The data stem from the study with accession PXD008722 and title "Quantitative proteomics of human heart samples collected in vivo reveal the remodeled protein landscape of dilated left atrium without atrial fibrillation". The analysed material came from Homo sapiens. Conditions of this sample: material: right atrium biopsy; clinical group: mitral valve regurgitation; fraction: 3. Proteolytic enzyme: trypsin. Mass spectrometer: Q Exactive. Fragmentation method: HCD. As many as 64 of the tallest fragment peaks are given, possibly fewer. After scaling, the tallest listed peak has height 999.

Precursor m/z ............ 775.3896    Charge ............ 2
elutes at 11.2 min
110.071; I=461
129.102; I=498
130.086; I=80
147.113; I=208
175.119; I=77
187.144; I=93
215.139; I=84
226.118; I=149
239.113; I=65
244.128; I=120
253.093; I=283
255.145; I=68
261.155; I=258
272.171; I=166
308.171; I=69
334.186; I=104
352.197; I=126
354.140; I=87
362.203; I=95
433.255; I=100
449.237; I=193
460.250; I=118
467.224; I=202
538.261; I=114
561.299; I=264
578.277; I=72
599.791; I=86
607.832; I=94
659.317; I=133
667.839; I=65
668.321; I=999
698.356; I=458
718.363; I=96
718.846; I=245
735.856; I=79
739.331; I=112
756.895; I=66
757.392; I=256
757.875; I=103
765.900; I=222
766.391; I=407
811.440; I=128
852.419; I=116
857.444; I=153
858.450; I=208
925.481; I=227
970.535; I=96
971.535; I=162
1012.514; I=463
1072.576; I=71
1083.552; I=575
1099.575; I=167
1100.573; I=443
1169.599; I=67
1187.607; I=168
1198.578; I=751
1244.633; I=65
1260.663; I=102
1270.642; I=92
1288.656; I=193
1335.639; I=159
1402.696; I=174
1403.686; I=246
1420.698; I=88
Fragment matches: y1 +R = 175.12 | y2 +P = 272.17 | y4 +ST = 460.25 | y5 +T = 561.30 | y6 +H = 698.36 | y7 +I = 811.44 | y8 +N = 925.48 | y9 +S = 1012.51 | y10 +A = 1083.55 | y11 +D = 1198.58 | y11^2+ = 599.79 | y12 +H = 1335.64 | y12^2+ = 668.32 | y13^2+ +T = 718.85 | b2 +LT = 215.14 | b3 +H = 352.20 | b4 +D = 467.22 | b5 +A = 538.26 | b7 +SN = 739.33 | b8 +I = 852.42 | y2-NH3 = 255.15 | y12-H2O^2+ = 659.32 | b3-H2O = 334.19 | a2 = 187.14 | int. TH = 239.11 | int. HD = 253.09 | int. THD = 354.14 | H immonium = 110.07
Candidate: LTHDASNIHTSTPR (high, 99%)
Mods: none | Mass error: +0.1 ppm | Matched intensity: 54% | Cleavages seen: 12 of 13 | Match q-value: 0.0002 | Measured neutral mass: 1548.765 Da | Order not shown by the fragments: S11-T12
Apparently also in the isolation window: LTTQRQEIESTNK (2+, m/z 774.40): y1 = 147.11 | y2 = 261.16 | y3 = 362.20 | y4 = 449.24 | y5 = 578.28 | b7 = 857.44 | b8 = 970.54 | b9 = 1099.58